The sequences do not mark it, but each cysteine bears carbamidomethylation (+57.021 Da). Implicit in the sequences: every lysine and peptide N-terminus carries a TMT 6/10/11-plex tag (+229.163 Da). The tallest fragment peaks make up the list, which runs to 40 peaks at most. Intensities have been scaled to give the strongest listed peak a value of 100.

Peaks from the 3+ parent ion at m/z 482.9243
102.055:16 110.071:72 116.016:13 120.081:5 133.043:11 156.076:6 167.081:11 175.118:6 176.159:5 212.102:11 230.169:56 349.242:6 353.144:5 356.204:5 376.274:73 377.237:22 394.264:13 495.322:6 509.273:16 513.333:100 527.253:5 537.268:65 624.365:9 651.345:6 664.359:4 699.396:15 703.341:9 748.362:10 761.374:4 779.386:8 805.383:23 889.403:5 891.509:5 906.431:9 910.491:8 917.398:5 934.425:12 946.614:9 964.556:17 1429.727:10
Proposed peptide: FCPNGEHK
Match confidence: 99%
Could also be: none
Mods: only the fixed ones; Formula: C58[13C]8H101N15[15N]2O17S; Mass error: +1.4 ppm; Bond coverage: 6 of 7; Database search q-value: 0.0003; Residues whose order the peaks leave open: P3-N4
Assignments:
y1: 376.27
y2: 513.33
y4: 699.40
y6: 910.49
b1: 377.24
b2: 537.27
b4: 748.36
b5: 805.38
b6: 934.43
y2-H2O: 495.32
y3-H2O: 624.37
y7-NH3 2+: 527.25
b6-NH3: 917.40
a1: 349.24
a2: 509.27
a6: 906.43
internal PN: 212.10
immonium E: 102.06
immonium H: 110.07
immonium F: 120.08
immonium C(cam): 133.04
intact tag: 230.17

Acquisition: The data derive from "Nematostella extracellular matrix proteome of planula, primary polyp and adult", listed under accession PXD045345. The sample under study is from Nematostella vectensis. Recorded for this sample: material: decellularized mesoglea (extracellular matrix). Digestion of the proteins employed trypsin. Acquisition instrument: Q Exactive.